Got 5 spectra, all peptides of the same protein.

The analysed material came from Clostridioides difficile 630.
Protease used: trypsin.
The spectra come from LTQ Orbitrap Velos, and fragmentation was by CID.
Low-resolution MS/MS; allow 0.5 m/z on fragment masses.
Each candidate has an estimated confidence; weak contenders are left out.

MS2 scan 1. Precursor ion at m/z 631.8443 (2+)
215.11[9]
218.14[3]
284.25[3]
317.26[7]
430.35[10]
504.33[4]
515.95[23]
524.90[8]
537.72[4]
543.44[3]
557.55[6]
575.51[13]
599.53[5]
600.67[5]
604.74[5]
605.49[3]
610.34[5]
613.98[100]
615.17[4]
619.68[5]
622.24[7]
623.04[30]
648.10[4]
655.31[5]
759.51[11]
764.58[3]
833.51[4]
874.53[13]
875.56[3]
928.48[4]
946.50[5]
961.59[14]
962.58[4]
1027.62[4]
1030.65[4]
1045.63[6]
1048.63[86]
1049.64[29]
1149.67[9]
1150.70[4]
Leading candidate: ITSSDESIIVAK
Confidence: 99%
What each peak is: 1048.63 y10+ | 623.04 precursor-H2O++ | 1049.64 y10+ isotope | 515.95 y10-H2O++ | 961.59 y9+ | 874.53 y8+ | 575.51 y11++ | 759.51 y7+ | 430.35 y4+ | 1149.67 y11+ | 215.11 b2+ | 524.90 y10++ | 317.26 y3+ | 1045.63 b10+ | 946.50 b9+ | 1150.70 y11+ isotope | 1030.65 y10-H2O+ | 962.58 y9+ isotope | 833.51 b8+ | 504.33 b5+ | 928.48 b9-H2O+ | 1027.62 b10-H2O+ | 218.14 y2+ | 284.25 b3-H2O+ | 875.56 y8+ isotope | 543.44 y5+

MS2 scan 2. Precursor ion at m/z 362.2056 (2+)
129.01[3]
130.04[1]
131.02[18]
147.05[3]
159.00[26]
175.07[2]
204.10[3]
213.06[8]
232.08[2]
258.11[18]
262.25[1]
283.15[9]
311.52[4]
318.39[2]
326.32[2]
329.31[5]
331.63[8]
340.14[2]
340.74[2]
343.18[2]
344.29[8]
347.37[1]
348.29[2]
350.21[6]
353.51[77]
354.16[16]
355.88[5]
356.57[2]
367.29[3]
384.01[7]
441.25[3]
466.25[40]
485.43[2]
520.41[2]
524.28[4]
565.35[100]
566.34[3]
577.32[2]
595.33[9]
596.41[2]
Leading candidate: SAVVYGK
Confidence: 99%
What each peak is: 565.35 y5+ | 353.51 precursor-H2O++ | 466.25 y4+ | 159.00 b2+ | 131.02 a2+ | 258.11 b3+ | 354.16 precursor-NH3++ | 283.15 y5++ | 350.21 y3-NH3+ | 129.01 y1-H2O+ | 204.10 y2+ | 566.34 y5+ isotope | 147.05 y1+ | 367.29 y3+ | 577.32 b6+

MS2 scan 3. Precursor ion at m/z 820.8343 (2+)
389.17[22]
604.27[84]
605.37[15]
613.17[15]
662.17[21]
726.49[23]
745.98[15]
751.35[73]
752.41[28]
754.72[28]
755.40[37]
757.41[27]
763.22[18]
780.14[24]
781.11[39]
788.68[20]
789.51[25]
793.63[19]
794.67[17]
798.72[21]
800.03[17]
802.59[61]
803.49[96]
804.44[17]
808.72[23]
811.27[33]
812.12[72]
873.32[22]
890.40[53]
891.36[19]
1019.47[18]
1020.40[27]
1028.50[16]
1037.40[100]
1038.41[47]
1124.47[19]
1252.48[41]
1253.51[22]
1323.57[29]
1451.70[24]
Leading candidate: YSSQM(+15.99)NYFSQAQGN
Confidence: 99%
What each peak is: 1037.40 b8+ | 604.27 y6+ | 751.35 y7+ | 812.12 precursor-H2O++ | 890.40 b7+ | 1038.41 b8+ isotope | 1252.48 b10+ | 1323.57 b11+ | 752.41 y7+ isotope | 1020.40 b8-NH3+ | 1451.70 b12+ | 873.32 b7-NH3+ | 389.17 y4+ | 1253.51 b10+ isotope | 1124.47 b9+ | 891.36 b7+ isotope | 1019.47 b8-H2O+ | 1028.50 y9+ | 605.37 y6+ isotope | 613.17 b5+

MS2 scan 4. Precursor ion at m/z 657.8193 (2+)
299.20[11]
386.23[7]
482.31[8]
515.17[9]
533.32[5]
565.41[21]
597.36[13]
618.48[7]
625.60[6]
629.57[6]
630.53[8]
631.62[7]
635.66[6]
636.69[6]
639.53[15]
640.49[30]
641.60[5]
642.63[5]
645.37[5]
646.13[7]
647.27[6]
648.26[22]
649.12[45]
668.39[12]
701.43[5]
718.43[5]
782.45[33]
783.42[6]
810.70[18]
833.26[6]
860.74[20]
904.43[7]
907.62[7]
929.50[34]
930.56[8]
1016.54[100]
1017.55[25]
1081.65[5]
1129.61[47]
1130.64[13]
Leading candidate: GQISFNADTFSK
Confidence: 99%
What each peak is: 1016.54 y9+ | 1129.61 y10+ | 649.12 precursor-H2O++ | 929.50 y8+ | 782.45 y7+ | 1017.55 y9+ isotope | 565.41 y10++ | 597.36 y5+ | 1130.64 y10+ isotope | 668.39 y6+ | 299.20 b3+ | 515.17 b5-H2O+ | 930.56 y8+ isotope | 482.31 y4+ | 386.23 b4+ | 629.57 y11++ | 783.42 y7+ isotope | 701.43 b7-NH3+ | 718.43 b7+ | 1081.65 b10+ | 533.32 b5+

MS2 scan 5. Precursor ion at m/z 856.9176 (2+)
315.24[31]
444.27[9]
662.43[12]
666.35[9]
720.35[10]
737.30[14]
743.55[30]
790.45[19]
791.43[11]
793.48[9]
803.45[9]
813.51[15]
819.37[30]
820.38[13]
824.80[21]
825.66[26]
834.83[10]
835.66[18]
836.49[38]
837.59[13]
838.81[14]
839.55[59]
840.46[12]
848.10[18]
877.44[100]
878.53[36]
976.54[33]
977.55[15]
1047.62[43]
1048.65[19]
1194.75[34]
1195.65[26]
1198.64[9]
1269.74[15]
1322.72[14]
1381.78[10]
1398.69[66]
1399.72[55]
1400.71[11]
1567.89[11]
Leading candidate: INYQFAVSQM(+15.99)AEPAK
Confidence: 99%
What each peak is: 877.44 y8+ | 1398.69 b12+ | 1399.72 b12+ isotope | 1047.62 y10+ | 836.49 b7+ | 878.53 y8+ isotope | 1194.75 y11+ | 976.54 y9+ | 315.24 y3+ | 743.55 y13++ | 819.37 b7-NH3+ | 1195.65 y11+ isotope | 790.45 y7+ | 1048.65 y10+ isotope | 848.10 precursor-H2O++ | 977.55 y9+ isotope | 1269.74 b11+ | 737.30 b6+ | 1322.72 y12+ | 837.59 b7+ isotope | 820.38 b7-NH3+ isotope | 662.43 y6+ | 791.43 y7+ isotope | 720.35 b6-NH3+ | 666.35 b5+ | 444.27 y4+ | 1198.64 b10+

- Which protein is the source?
  Flagellar hook-associated protein 2 (fliD, Q18CX9).

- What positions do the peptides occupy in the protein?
  ITSSDESIIVAK (84-95), INYQFAVSQMAEPAK (103-117), SAVVYGK (228-234), GQISFNADTFSK (383-394), YSSQMNYFSQAQGN (494-507).

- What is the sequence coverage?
  Covered residues: 60/507 (12%).